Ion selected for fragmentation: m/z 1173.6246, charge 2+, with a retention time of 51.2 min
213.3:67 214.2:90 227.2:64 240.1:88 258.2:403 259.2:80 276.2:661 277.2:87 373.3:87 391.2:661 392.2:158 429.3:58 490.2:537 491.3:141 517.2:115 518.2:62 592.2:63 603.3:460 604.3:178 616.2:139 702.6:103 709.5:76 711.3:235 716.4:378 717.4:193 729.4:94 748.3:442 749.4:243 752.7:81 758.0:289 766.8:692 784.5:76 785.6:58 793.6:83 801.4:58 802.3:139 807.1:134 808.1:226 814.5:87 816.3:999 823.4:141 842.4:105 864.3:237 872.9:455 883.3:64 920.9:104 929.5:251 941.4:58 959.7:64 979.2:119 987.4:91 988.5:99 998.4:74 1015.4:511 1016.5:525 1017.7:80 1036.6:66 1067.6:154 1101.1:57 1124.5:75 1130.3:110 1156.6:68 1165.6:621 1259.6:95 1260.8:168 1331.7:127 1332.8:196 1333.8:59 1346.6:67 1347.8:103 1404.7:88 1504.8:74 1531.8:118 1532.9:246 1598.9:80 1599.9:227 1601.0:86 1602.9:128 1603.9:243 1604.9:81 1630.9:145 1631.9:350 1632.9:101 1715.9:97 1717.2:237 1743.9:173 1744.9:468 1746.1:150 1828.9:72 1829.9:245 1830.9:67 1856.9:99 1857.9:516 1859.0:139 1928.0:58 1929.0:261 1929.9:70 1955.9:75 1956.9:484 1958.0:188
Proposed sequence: unidentified
Precursor neutral mass: 2345.235 Da

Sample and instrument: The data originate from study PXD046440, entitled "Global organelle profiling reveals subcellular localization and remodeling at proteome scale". Species listed for the study: Homo sapiens and Human coronavirus OC43. Experimental condition: strain: HEK293; material: cells. Enzyme used for proteolysis: trypsin. The instrument in this experiment was Orbitrap Fusion Lumos; ions were fragmented by HCD. Fragments were measured at unit resolution, so match them within 0.5 m/z.